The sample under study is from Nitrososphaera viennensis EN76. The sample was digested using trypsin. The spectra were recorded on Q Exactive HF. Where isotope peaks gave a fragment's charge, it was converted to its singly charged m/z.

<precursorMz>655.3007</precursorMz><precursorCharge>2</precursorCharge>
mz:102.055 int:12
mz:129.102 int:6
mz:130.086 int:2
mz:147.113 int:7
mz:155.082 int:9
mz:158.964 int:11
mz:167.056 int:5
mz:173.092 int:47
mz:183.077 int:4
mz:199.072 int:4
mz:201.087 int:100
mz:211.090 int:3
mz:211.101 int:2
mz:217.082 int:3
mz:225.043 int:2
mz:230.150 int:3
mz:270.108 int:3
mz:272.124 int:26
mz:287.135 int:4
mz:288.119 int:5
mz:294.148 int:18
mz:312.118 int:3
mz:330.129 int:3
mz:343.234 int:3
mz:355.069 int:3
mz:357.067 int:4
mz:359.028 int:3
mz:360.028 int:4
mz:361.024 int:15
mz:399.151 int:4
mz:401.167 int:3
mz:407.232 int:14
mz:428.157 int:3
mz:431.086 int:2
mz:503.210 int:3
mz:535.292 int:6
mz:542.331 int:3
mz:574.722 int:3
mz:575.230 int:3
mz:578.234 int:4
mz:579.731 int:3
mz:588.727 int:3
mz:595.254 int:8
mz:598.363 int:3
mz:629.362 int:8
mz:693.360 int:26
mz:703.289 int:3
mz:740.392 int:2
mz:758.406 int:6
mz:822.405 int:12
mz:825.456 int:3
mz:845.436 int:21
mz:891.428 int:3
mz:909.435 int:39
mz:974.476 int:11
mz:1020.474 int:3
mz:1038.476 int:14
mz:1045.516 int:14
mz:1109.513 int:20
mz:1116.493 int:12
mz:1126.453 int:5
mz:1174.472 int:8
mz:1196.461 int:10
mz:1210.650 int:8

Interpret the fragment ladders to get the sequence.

Converting the precursor at m/z 655.3007 (2+) to neutral mass gives 1308.587 Da.

y ladder as read from the C-terminus, with water plus a proton (19.018) as the base:
y1 147.113: +128.095 = K
y2 294.148: +147.035 = M(+15.99)
y3 407.232: +113.084 = L/I
y4 535.292: +128.060 = Q
y6 693.360: +158.068 = maybe A + S, or G + T; order not shown
y7 822.405: +129.045 = E
y8 909.435: +87.030 = S
y9 1038.476: +129.041 = E
y10 1109.513: +71.037 = A
From the last y ion up to MH+: 200.08 = maybe A + E, or C + P; order not shown

b ions in order from the N-terminus, measured from a proton (1.007):
b2 201.087: +200.080 = maybe A + E, or C + P; order not shown
b3 272.124: +71.037 = A
b4 401.167: +129.043 = E

Combined: [200.080 Da]AESE[158.068 Da]QLM[Oxidation]K. These steps give only the mass of each gap. Mass does not tell L from I, so L stands for either.

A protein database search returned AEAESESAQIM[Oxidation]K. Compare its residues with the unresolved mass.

- AE: calculated 200.080, observed 200.080
- SA: calculated 158.069, observed 158.068
Total: 1308.587 Da calculated, 1308.587 Da from the precursor.

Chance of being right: 99%
Annotation: 102.055 [Imm-E] | 129.102 [y1-H2O] | 130.086 [y1-NH3] | 147.113 [y1] | 173.092 [a2] | 183.077 [b2-H2O] | 199.072 [int. ES-H2O] | 201.087 [b2] | 217.082 [int. ES] | 230.150 [y2-CH4SO] | 270.108 [int. AES-H2O] | 272.124 [b3] | 287.135 [int. SAQ] | 288.119 [int. AES] | 294.148 [y2] | 312.118 [int. EAE-H2O] | 330.129 [int. EAE] | 343.234 [y3-CH4SO] | 401.167 [b4] | 407.232 [y3] | 535.292 [y4] | 542.331 [y5-CH4SO] | 629.362 [y6-CH4SO] | 693.360 [y6] | 758.406 [y7-CH4SO] | 822.405 [y7] | 845.436 [y8-CH4SO] | 891.428 [y8-H2O] | 909.435 [y8] | 974.476 [y9-CH4SO] | 1020.474 [y9-H2O] | 1038.476 [y9] | 1045.516 [y10-CH4SO] | 1109.513 [y10]